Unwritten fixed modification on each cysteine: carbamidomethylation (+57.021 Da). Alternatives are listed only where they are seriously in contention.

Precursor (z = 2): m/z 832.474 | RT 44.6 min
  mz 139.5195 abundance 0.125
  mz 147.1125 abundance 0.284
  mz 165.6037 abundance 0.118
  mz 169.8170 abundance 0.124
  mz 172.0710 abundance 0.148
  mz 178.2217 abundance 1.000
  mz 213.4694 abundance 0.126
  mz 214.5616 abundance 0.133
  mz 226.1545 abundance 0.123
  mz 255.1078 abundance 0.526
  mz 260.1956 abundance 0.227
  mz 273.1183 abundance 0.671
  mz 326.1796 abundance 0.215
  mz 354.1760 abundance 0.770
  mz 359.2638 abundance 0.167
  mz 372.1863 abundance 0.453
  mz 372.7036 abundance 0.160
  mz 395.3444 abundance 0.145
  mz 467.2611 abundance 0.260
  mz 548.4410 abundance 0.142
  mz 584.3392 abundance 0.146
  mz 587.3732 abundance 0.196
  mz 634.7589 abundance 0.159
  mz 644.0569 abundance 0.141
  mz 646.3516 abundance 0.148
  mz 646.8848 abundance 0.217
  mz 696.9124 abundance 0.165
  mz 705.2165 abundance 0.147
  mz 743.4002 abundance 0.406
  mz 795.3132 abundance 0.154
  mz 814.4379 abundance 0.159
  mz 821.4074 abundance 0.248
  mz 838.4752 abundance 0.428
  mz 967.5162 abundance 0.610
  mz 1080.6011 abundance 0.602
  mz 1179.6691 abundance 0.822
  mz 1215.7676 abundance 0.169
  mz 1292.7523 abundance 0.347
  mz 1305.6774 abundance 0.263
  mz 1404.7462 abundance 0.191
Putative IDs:
#1 GNTVIVIEHNLDVIK (0.99)
Mods: none
Calculated monoisotopic mass: 1662.9305 Da
Matched intensity: 63%
Cleavages seen: 11 of 14
From protein: UvrABC system protein A (uvrA, A0QYW4)
Precursor neutral mass: 1662.933 Da
Order taken from the database: G1-N2, H9-N10, L11-D12
Peak annotations:
147.1125,y1
172.0710,b2
255.1078,b3-18
260.1956,y2
273.1183,b3
354.1760,b4-18
359.2638,y3
372.1863,b4
467.2611,b5-18
584.3392,b6
587.3732,y5
646.8848,y11^2
838.4752,y7
967.5162,y8
1080.6011,y9
1179.6691,y10
1292.7523,y11
1305.6774,b12
1404.7462,b13

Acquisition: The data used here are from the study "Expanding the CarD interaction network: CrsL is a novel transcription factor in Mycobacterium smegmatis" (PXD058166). The sample analysed here came from Mycolicibacterium smegmatis. Recorded for this sample: material: cells; genotype: CarD-FLAG; treatment: anhydrotetracycline induction; dose: 1 ng/mL anhydrotetracycline; time: exponential phase (6 h); medium: Middlebrook 7H9 with 0.2% glycerol and 0.05% Tween 80; extract: anti-FLAG immunoprecipitation eluate. Protease used: trypsin. Mass spectrometer: Orbitrap Fusion Lumos. Fragmentation method: HCD.